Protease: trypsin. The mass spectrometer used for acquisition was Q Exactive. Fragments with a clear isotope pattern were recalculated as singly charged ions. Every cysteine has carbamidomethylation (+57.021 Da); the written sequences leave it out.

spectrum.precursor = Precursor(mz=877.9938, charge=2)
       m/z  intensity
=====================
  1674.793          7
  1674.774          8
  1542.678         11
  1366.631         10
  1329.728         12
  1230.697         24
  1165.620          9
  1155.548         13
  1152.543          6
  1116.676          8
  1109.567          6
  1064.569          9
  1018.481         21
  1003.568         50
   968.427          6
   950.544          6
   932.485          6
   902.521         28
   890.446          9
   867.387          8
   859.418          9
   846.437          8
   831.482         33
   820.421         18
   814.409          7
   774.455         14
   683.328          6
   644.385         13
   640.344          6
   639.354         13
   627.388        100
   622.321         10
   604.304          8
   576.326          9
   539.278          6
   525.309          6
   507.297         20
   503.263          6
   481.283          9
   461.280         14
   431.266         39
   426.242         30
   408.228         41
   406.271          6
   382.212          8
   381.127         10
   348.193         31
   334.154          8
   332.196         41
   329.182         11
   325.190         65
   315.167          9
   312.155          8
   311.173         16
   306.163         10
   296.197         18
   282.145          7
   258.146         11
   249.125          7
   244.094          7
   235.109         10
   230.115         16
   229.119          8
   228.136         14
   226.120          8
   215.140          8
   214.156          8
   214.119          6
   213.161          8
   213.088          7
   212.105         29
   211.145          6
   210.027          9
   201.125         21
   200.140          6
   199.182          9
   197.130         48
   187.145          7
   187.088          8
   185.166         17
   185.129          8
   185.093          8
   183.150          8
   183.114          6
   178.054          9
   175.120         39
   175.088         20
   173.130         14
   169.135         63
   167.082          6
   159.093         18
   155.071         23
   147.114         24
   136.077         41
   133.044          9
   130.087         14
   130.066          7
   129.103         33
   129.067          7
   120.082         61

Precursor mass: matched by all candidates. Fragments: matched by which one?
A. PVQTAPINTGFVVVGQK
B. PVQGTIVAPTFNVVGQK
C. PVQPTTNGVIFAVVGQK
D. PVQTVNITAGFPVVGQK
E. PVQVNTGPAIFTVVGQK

D, which is PVQTVNITAGFPVVGQK.

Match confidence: 99%
Fragment annotation:
y1: 147.114
y3: 332.196
y4: 431.266
y6: 627.388
y7: 774.455
y8: 831.482
y9: 902.521
y10: 1003.568
y12: 1230.697
b2: 197.130
b3: 325.190
b4: 426.242
b5: 525.309
b6: 639.354
y1-H2O: 129.103
y1-NH3: 130.087
y2-NH3: 258.146
y3-NH3: 315.167
b4-H2O: 408.228
b5-H2O: 507.297
b6-NH3: 622.321
a2: 169.135
internal AG: 129.067
internal TV-CO: 173.130
internal TV-H2O: 183.114
internal IT-CO: 187.145
internal VQ-CO: 200.140
internal TV: 201.125
internal QT-H2O: 212.105
internal VN: 214.119
internal IT: 215.140
internal VQ: 228.136
internal QT: 230.115
internal PVVGQ: 481.283
imm. F: 120.082